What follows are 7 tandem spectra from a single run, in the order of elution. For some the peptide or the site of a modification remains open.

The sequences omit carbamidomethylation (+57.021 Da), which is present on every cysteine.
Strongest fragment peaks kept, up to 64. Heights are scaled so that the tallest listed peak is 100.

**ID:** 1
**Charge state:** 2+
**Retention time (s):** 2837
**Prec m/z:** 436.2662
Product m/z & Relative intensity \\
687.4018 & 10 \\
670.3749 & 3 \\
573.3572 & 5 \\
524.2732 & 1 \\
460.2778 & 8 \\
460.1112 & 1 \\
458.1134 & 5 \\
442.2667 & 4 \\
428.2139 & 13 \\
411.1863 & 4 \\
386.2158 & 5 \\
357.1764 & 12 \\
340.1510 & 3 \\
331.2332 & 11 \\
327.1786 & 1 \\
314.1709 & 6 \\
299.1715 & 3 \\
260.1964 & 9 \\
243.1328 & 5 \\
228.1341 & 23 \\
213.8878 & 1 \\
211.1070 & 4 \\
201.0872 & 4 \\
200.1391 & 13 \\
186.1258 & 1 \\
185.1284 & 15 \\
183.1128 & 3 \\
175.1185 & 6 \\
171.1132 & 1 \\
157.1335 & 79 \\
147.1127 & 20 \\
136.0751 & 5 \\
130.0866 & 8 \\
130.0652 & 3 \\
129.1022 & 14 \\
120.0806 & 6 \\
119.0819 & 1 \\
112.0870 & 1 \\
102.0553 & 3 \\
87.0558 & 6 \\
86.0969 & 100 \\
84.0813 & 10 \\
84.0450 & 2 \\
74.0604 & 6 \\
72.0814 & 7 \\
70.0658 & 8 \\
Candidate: ALNLEALK
Assignment confidence: 50%
Not ruled out: ALNLEAIK, 50%
Assigned peaks (best match): {"84.0450": "immonium E-H2O", "84.0813": "immonium K-NH3", "86.0969": "immonium L/I", "87.0558": "immonium N", "102.0553": "immonium E", "129.1022": "y1-H2O", "130.0866": "y1-NH3", "147.1127": "y1", "157.1335": "a2", "185.1284": "b2", "200.1391": "internal LN-CO", "201.0872": "internal EA", "228.1341": "internal LN", "243.1328": "internal LE", "260.1964": "y2", "299.1715": "b3", "314.1709": "internal LEA", "331.2332": "y3", "357.1764": "internal NLE", "428.2139": "internal NLEA", "442.2667": "y4-H2O", "460.2778": "y4", "524.2732": "b5-NH3", "573.3572": "y5", "670.3749": "y6-NH3", "687.4018": "y6"}

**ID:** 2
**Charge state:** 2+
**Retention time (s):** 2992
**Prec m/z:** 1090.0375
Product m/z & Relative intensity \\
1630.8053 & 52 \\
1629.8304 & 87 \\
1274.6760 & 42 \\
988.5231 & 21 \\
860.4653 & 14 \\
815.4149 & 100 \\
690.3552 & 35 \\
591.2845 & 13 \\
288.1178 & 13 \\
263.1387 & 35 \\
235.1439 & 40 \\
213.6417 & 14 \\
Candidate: YVTADPEEGTKQAVVETWR
Assignment confidence: 90%
Not ruled out: none in contention
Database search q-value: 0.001 | Residues whose order the peaks leave open: Y1-V2, T3-D5, P6-E8, G9-K11, A13-V14, E16-R19
Assigned peaks: {"235.1439": "a2", "263.1387": "b2", "288.1178": "internal TAD", "591.2845": "y4", "690.3552": "y5", "815.4149": "y14^2+", "860.4653": "y7", "988.5231": "y8", "1274.6760": "y11", "1629.8304": "y14"}

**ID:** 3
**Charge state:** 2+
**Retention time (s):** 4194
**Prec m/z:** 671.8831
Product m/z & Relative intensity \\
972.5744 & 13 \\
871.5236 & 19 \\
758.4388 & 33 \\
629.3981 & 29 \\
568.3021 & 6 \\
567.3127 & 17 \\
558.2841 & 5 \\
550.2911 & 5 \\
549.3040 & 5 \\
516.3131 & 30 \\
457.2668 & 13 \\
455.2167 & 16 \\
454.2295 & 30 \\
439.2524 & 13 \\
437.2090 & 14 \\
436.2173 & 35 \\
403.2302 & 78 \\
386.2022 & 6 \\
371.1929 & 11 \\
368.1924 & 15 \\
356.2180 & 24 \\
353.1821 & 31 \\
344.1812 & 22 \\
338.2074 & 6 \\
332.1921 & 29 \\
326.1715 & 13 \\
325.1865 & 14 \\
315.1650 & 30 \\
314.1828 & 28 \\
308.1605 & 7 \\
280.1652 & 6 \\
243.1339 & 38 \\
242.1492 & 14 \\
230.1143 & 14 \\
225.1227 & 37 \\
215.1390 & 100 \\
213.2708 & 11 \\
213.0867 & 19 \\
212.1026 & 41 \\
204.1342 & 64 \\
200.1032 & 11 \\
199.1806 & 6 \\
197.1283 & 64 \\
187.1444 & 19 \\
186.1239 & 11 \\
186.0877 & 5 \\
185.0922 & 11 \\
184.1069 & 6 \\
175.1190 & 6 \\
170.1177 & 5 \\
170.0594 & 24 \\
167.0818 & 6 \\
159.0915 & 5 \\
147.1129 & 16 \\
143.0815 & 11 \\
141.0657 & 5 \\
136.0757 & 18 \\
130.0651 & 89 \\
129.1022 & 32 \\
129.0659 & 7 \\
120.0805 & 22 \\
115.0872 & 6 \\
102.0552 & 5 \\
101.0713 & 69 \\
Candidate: ELQTLELIAQGK
Assignment confidence: 99%
Not ruled out: none in contention
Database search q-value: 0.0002 | Protein: DNA-binding response regulator, NarL/FixJ family, contains REC and HTH domains (SAMN04488557_2190, A0A1I7NHB8) | Residues whose order the peaks leave open: E1-L2
Assigned peaks: {"101.0713": "immonium Q", "102.0552": "a1", "129.1022": "y1-H2O", "147.1129": "y1", "186.0877": "internal QG", "186.1239": "y2-H2O", "200.1032": "internal AQ", "204.1342": "y2", "212.1026": "internal QT-H2O", "215.1390": "a2", "225.1227": "b2-H2O", "230.1143": "internal QT", "242.1492": "internal LQ", "243.1339": "b2", "314.1828": "y3-H2O", "315.1650": "y3-NH3", "326.1715": "internal TLE-H2O", "332.1921": "y3", "338.2074": "internal LEL-H2O", "344.1812": "internal TLE", "353.1821": "b3-H2O", "356.2180": "internal LEL", "371.1929": "b3", "386.2022": "y4-NH3", "403.2302": "y4", "454.2295": "b4-H2O", "455.2167": "b4-NH3", "457.2668": "internal TLEL", "516.3131": "y5", "567.3127": "b5-H2O", "568.3021": "b5-NH3", "629.3981": "y6", "758.4388": "y7", "871.5236": "y8", "972.5744": "y9"}

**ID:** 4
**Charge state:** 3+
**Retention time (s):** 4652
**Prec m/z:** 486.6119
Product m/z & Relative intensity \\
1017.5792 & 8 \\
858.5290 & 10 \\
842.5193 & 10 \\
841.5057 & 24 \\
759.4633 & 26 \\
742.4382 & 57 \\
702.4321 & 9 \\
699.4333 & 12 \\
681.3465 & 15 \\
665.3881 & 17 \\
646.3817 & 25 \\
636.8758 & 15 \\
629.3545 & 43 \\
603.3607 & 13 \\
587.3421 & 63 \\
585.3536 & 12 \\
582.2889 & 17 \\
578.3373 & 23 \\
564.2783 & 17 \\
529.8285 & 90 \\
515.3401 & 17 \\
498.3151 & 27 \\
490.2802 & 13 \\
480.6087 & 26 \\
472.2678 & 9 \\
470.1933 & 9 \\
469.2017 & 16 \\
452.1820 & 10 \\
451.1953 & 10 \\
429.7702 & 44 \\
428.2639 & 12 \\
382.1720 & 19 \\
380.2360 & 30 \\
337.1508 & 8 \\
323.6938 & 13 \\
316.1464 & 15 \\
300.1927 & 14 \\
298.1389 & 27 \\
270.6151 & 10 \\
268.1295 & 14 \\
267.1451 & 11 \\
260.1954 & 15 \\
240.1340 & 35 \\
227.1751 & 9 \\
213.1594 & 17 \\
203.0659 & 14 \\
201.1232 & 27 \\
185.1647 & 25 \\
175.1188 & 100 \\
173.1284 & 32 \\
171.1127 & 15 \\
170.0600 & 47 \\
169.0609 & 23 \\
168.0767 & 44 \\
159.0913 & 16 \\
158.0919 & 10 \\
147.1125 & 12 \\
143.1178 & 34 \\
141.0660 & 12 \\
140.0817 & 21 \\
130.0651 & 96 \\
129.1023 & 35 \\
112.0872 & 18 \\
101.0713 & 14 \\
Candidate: QGVDSLVLMALRR
Assignment confidence: 99%
Not ruled out: none in contention
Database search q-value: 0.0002 | Protein: serine-type D-Ala-D-Ala carboxypeptidase (SAMN04488557_3971, A0A1I7NWI3) | Residues whose order the peaks leave open: S5-L6, A10-R12
Assigned peaks: {"101.0713": "a1", "112.0872": "immonium R-NH3", "158.0919": "a2", "168.0767": "b2-H2O", "169.0609": "b2-NH3", "173.1284": "internal SL-CO", "175.1188": "y1", "185.1647": "internal LV-CO", "201.1232": "internal SL", "203.0659": "internal DS", "213.1594": "internal LV", "267.1451": "b3-H2O", "268.1295": "b3-NH3", "300.1927": "internal SLV", "323.6938": "y5^2+", "380.2360": "y6^2+", "382.1720": "b4-H2O", "429.7702": "y7^2+", "469.2017": "b5-H2O", "472.2678": "internal MALR", "480.6087": "prec-H2O^3+", "498.3151": "y4-NH3", "515.3401": "y4", "529.8285": "y9^2+", "578.3373": "y10-H2O^2+", "582.2889": "b6-H2O", "587.3421": "y10^2+", "629.3545": "y5-NH3", "636.8758": "y11^2+", "646.3817": "y5", "665.3881": "y12^2+", "742.4382": "y6-NH3", "759.4633": "y6", "841.5057": "y7-NH3", "858.5290": "y7"}

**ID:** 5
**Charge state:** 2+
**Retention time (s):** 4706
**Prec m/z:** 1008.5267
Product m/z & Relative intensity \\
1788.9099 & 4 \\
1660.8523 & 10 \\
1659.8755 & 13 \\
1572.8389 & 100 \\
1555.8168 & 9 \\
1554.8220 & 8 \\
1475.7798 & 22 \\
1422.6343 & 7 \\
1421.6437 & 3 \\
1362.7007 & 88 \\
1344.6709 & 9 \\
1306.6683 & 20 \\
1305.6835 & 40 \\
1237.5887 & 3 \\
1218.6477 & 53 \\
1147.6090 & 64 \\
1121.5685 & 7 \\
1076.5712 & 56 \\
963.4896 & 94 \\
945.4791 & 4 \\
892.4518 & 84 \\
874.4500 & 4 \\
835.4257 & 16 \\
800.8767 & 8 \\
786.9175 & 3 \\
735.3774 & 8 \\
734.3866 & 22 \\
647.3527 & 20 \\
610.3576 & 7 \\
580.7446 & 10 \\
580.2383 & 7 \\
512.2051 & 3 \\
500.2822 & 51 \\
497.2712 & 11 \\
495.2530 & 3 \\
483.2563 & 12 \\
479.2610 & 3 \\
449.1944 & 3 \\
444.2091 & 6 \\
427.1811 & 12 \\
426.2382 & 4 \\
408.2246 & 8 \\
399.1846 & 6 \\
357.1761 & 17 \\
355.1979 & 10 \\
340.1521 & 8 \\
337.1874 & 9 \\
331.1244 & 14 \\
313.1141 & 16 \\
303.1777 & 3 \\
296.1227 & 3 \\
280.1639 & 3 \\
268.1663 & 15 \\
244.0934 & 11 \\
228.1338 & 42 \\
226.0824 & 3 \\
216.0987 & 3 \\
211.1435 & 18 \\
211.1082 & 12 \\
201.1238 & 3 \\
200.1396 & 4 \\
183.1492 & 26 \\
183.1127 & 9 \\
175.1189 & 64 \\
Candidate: LNESPLGSAALAGTSFPIDR
Assignment confidence: 99%
Not ruled out: none in contention
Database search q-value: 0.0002 | Protein: Argininosuccinate lyase (argH, A0A1I7MTI2) | Residues whose order the peaks leave open: L1-N2, P17-D19
Assigned peaks: {"175.1189": "y1", "183.1492": "internal PL-CO", "200.1396": "a2", "211.1082": "b2-NH3", "211.1435": "internal PL", "216.0987": "internal GSA", "226.0824": "internal NE-H2O", "228.1338": "b2", "244.0934": "internal NE", "268.1663": "internal PLG", "313.1141": "internal NES-H2O", "331.1244": "internal NES", "340.1521": "b3-NH3", "355.1979": "internal SPLG", "357.1761": "b3", "427.1811": "b4-NH3", "444.2091": "b4", "483.2563": "y4-NH3", "497.2712": "internal PLGSAA", "500.2822": "y4", "647.3527": "y5", "734.3866": "y6", "786.9175": "y16^2+", "835.4257": "y7", "892.4518": "y8", "945.4791": "y9-H2O", "963.4896": "y9", "1076.5712": "y10", "1147.6090": "y11", "1218.6477": "y12", "1305.6835": "y13", "1362.7007": "y14", "1475.7798": "y15", "1554.8220": "y16-H2O", "1555.8168": "y16-NH3", "1572.8389": "y16", "1659.8755": "y17", "1788.9099": "y18"}

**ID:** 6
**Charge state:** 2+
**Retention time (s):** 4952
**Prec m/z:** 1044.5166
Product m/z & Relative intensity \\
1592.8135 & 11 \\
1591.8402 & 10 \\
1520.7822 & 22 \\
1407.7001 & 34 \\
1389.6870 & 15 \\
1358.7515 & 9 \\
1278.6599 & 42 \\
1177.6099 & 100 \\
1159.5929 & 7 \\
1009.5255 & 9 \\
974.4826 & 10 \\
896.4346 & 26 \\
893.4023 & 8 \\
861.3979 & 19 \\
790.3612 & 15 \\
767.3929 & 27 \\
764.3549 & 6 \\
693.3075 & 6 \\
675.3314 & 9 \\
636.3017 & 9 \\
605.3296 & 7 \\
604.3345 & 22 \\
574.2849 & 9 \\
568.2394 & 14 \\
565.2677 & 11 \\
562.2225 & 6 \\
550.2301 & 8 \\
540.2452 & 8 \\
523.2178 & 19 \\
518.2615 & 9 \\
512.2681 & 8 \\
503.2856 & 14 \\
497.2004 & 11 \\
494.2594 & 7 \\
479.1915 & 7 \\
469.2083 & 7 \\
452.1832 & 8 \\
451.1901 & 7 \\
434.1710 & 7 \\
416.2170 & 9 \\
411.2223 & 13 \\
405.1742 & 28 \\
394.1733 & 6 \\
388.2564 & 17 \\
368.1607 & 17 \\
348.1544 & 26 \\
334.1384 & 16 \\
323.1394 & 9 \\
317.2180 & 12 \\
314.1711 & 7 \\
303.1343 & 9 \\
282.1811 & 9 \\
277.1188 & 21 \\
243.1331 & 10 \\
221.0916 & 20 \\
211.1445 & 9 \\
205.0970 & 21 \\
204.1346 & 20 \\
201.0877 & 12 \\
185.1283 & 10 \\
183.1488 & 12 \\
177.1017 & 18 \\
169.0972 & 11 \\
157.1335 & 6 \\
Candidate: YGFEALETPAIEYTDALGK
Assignment confidence: 99%
Not ruled out: none in contention
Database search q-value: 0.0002 | Protein: Histidine--tRNA ligase (hisS, A0A1I7NLC5) | Residues whose order the peaks leave open: Y1-G2, P9-A10, G18-K19
Assigned peaks: {"157.1335": "internal AL-CO", "169.0972": "internal PA", "177.1017": "internal GF-CO", "185.1283": "internal AL", "201.0877": "internal EA", "204.1346": "y2", "205.0970": "internal GF", "221.0916": "b2", "243.1331": "internal LE", "277.1188": "internal FE", "282.1811": "internal PAI", "314.1711": "internal EAL", "317.2180": "y3", "334.1384": "internal GFE", "348.1544": "internal FEA", "368.1607": "b3", "388.2564": "y4", "405.1742": "internal GFEA", "411.2223": "internal PAIE", "469.2083": "a4", "479.1915": "b4-H2O", "497.2004": "b4", "503.2856": "y5", "540.2452": "a5", "550.2301": "b5-H2O", "568.2394": "b5", "574.2849": "internal PAIEY", "604.3345": "y6", "675.3314": "internal PAIEYT", "767.3929": "y7", "893.4023": "b8-H2O", "896.4346": "y8", "1009.5255": "y9", "1159.5929": "y11-H2O", "1177.6099": "y11", "1278.6599": "y12", "1389.6870": "y13-H2O", "1407.7001": "y13", "1520.7822": "y14"}

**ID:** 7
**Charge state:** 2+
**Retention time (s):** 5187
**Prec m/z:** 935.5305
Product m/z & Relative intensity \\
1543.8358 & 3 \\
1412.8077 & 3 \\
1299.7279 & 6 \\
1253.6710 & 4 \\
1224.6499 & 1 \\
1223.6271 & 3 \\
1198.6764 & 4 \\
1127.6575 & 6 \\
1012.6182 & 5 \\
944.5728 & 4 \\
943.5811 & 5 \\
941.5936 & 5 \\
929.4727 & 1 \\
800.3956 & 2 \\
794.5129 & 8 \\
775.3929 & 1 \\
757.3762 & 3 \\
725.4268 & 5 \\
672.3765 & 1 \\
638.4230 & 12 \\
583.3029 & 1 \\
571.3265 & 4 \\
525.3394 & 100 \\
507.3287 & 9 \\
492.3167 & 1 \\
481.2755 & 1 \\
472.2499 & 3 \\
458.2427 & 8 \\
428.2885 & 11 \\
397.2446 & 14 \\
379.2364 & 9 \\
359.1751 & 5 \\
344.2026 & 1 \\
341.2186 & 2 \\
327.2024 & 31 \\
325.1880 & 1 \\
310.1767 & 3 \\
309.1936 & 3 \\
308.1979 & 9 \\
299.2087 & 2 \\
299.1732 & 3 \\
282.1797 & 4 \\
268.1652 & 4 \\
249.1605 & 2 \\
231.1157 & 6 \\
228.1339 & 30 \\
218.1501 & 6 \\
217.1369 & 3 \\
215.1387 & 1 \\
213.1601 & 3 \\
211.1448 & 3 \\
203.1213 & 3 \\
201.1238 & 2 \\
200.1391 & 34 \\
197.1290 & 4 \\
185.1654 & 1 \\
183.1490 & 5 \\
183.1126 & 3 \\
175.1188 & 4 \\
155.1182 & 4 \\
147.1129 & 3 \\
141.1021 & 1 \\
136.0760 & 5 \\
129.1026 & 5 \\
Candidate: NIVMLTADAFGVLPPIAK
Assignment confidence: 99%
Not ruled out: none in contention
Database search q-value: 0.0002 | Residues whose order the peaks leave open: N1-I2, A7-D8, G11-V12, P15-I16
Assigned peaks: {"129.1026": "y1-H2O", "147.1129": "y1", "183.1490": "internal LP-CO", "185.1654": "internal IV-CO", "197.1290": "internal LT-H2O", "200.1391": "a2", "201.1238": "y2-NH3", "203.1213": "internal VM-CO", "211.1448": "internal LP", "213.1601": "internal IV", "215.1387": "internal LT", "218.1501": "y2", "228.1339": "b2", "231.1157": "internal VM", "282.1797": "internal PIA", "299.2087": "a3", "308.1979": "internal LPP", "309.1936": "b3-H2O", "310.1767": "b3-NH3", "327.2024": "b3", "344.2026": "internal IVM", "379.2364": "internal PPIA", "428.2885": "y4", "458.2427": "b4", "525.3394": "y5", "571.3265": "b5", "638.4230": "y6", "672.3765": "b6", "794.5129": "y8", "929.4727": "b9", "1012.6182": "y10", "1198.6764": "y12", "1299.7279": "y13", "1412.8077": "y14"}

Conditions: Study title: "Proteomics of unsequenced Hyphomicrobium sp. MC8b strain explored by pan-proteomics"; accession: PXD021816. The origin of the sample is Hyphomicrobium sp. MC8b. Differential label-free shotgun proteomics of the unsequenced dichloromethane-degrading bacterium Hyphomicrobium sp. MC8b grown with dichloromethane or methanol as sole carbon source (five biological replicates each in the study), searched against a pan-proteome database of 13 Hyphomicrobium genomes. The aim was to identify proteins needed for dichloromethane degradation, notably the DcmA dehalogenase. The sample: strain: MC8b; material: cells; medium: mineral minimal medium; time: exponential phase; genome: PRJEB40967. enzyme=trypsin. Instrument: Q Exactive HF.